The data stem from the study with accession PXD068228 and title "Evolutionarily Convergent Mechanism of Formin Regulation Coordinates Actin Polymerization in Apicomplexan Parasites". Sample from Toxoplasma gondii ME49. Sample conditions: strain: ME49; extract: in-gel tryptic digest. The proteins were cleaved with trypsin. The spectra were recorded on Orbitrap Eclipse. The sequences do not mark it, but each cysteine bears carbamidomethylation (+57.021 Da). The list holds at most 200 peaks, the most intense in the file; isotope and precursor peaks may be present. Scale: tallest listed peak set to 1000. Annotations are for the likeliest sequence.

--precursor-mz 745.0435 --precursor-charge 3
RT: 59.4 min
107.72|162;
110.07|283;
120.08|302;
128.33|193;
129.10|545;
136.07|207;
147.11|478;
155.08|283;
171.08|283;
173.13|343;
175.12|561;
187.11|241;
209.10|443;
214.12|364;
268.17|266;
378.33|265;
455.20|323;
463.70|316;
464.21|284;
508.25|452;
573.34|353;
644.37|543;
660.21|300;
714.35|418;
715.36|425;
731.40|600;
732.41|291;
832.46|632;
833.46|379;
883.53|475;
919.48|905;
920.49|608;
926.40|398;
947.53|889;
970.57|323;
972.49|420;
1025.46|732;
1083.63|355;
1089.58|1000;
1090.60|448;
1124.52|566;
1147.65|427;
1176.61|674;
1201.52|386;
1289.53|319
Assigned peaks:
147.11: y1
573.34: y5
644.37: y6
731.40: y7
832.46: y8
919.48: y9
1089.58: y11
1176.61: y12
209.10: b2
508.25: b5
129.10: y1-H2O
926.40: b9-H2O
463.70: b9-H2O(2+)
110.07: imm. H
464.21: b9-H2O(2+) iso1
732.41: y7 iso1
833.46: y8 iso1
920.49: y9 iso1
Peptide call: AHEAVSM[Oxidation]TTLSGLSTSANQALK (90%)
Modifications: oxidation on M7 | Chemical formula: C92H157N27O35S | Calculated monoisotopic mass: 2232.1056 Da | Precursor mass error: +1.4 ppm | Share of listed intensity explained: 47% | Cleavages seen: 10 of 21 | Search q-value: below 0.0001 | Protein match: S1/P1nuclease (TGME49_240280, A0A125YMH3) | Location: 32-53 | Measured neutral mass: 2232.109 Da | Order not shown by the fragments: A1-H2, E3-V5, S6-L10, G12-L13, N18-L21